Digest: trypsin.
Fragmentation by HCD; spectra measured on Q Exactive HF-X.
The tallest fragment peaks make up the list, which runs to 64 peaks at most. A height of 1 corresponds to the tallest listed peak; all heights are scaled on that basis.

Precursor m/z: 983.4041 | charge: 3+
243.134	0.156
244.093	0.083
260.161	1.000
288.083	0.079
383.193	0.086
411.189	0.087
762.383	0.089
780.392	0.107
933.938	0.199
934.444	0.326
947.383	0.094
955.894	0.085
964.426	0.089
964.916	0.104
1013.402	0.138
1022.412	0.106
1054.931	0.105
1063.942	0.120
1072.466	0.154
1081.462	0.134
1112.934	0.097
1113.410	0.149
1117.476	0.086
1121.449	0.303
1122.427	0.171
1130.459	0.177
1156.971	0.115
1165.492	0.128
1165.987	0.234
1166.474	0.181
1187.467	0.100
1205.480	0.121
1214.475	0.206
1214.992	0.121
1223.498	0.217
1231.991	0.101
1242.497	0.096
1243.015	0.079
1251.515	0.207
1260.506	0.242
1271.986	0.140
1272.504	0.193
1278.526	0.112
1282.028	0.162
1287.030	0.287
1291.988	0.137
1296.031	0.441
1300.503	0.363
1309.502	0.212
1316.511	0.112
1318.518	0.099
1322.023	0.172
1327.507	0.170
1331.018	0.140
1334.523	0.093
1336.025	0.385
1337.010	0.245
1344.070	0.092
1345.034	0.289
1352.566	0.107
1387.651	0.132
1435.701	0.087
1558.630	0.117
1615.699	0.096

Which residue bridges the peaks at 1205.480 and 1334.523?
The peaks are 129.043 apart, matching glutamate (E) with residue mass 129.043.

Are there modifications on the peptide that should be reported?
Yes. Modification(s): phosphorylation on S8.

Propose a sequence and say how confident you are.
EEGLLTHS(+79.97)EEELEHSQDTDADDGALQ, probability 0.90; else EEGLLT(+79.97)HSEEELEHSQDTDADDGALQ, probability 0.10
The fragments leave the site open.

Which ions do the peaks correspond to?
y2 at 260.16; b24-H3PO4^2 at 1296.03; b24-H2O^2 at 1336.03; b23-H2O^2 at 1300.50; b19-H2O^2 at 1121.45; b24^2 at 1345.03; y22^2 at 1260.51; b20^2 at 1165.99; b21^2 at 1223.50; b23^2 at 1309.50; y22-H2O^2 at 1251.52; b21-H2O^2 at 1214.48; b22-NH3^2 at 1272.50; b19^2 at 1130.46; y2-NH3 at 243.13; b22-H2O^2 at 1271.99; b17-H2O^2 at 1013.40; b19-H3PO4^2 at 1081.46; b21-NH3^2 at 1214.99; b10 at 1205.48; b18-H2O^2 at 1063.94; b13-H2O at 1558.63; b20-H2O^2 at 1156.97; b11-H2O at 1316.51; b7 at 780.39; b25-H3PO4^2 at 1352.57; b17^2 at 1022.41; b16^2 at 964.92; b22-H3PO4^2 at 1231.99; b10-H2O at 1187.47; b14-H3PO4 at 1615.70; b8 at 947.38; b11 at 1334.52; b7-H2O at 762.38; b4-H2O at 411.19; b16-H2O^2 at 955.89; QD internal at 244.09; DDG internal at 288.08

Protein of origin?
RNA-binding protein Raly (RALY, Q9UKM9), residues 281 to 306.

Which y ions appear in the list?
y2 and y22.